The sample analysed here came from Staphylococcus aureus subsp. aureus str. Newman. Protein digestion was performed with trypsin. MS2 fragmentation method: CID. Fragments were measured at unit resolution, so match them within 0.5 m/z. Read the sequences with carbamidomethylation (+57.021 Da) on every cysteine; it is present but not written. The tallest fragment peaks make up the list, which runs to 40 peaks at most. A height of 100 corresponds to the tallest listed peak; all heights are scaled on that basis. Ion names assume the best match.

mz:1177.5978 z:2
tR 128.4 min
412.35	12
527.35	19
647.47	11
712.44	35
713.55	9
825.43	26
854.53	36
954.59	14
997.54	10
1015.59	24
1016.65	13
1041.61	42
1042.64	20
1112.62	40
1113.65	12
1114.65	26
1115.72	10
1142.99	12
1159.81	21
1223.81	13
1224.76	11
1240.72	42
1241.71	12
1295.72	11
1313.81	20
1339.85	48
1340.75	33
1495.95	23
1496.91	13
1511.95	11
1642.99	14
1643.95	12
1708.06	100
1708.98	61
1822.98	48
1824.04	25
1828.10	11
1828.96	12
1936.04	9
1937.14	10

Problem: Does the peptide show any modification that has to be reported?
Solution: Yes, the peptide bears a heavy SILAC label on R23.

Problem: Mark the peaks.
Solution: y17 (1708.06), y17 13C (1708.98), y13 (1339.85), y18 (1822.98), y12 (1240.72), y10 (1041.61), y11 (1112.62), y17++ (854.53), y7 (712.44), y13 13C (1340.75), b11 (1114.65), y8 (825.43), y18 13C (1824.04), b10 (1015.59), y15 (1495.95), y10 13C (1042.64), b13 (1313.81), y5 (527.35), b16 (1642.99), y9 (954.59), y15 13C (1496.91), b10 13C (1016.65), y12 13C (1241.71), b18 13C (1828.96), y4 (412.35), b16 13C (1643.95), y11 13C (1113.65), b13-H2O (1295.72), b6 (647.47), b18 (1828.10), b15-H2O (1511.95), b11 13C (1115.72), y19 13C (1937.14), b10-H2O (997.54), y19 (1936.04), y7 13C (713.55)

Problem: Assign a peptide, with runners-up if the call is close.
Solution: GTFIIDPDGVVQASEINADGIGR[Label:13C(6)15N(4)] - 99%

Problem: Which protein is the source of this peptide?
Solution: Alkyl hydroperoxide reductase C (ahpC, P0A0B5), residues 123 to 145.

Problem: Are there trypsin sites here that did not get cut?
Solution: There are none.

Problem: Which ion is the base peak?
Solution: The ion y17 accounts for m/z 1708.06: the last 17 residues (PDGVVQASEINADGIGR), charge 1+.